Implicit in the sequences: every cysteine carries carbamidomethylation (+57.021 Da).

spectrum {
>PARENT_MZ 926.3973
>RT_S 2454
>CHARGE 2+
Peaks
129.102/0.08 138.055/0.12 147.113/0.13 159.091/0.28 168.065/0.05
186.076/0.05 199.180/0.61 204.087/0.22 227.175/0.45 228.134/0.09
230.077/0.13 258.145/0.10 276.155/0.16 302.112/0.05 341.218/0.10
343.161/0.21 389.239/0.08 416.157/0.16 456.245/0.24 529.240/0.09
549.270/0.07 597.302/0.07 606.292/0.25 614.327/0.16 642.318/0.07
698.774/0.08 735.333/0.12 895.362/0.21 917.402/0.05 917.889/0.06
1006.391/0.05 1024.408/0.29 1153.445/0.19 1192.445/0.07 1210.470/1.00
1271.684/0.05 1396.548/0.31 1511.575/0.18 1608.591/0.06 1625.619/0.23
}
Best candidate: ILNDWGEECEGCIEK
Est. probability: 99%
Modified residues: only the fixed ones | Formula: C77H118N20O29S2 | Precursor error: -0.8 ppm | Intensity explained: 90% | Source protein: Mesencephalic astrocyte-derived neurotrophic factor homolog (PSYICH_LOCUS8308, A0A9P0CVZ7) | Organism: Psylliodes chrysocephalus | Neutral mass: 1850.780 Da
Assigned peaks: y1+ at 147.113, y2+ at 276.155, y3+ at 389.239, y4+ at 549.270, y5+ at 606.292, y6+ at 735.333, y7+ at 895.362, y8+ at 1024.408, y9+ at 1153.445, y10+ at 1210.470, y11+ at 1396.548, y11++ at 698.774, y12+ at 1511.575, y13+ at 1625.619, b2+ at 227.175, b3+ at 341.218, b4+ at 456.245, b5+ at 642.318, y1-H2O+ at 129.102, y2-H2O+ at 258.145, y8-H2O+ at 1006.391, y13-NH3+ at 1608.591, a2+ at 199.180, a5+ at 614.327, precursor-NH3++ at 917.889, int(LN) at 228.134, int(ND) at 230.077, int(DW) at 302.112, int(LND) at 343.161, int(NDW) at 416.157, int(LNDW) at 529.240, immonium W at 159.091

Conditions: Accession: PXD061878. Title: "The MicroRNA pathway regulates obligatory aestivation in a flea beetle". The sample was prepared from Psylliodes chrysocephalus. Sample details: material: whole body, adult females (pool of 4). The proteins underwent trypsin digestion. MS/MS on Q Exactive, fragmentation by HCD.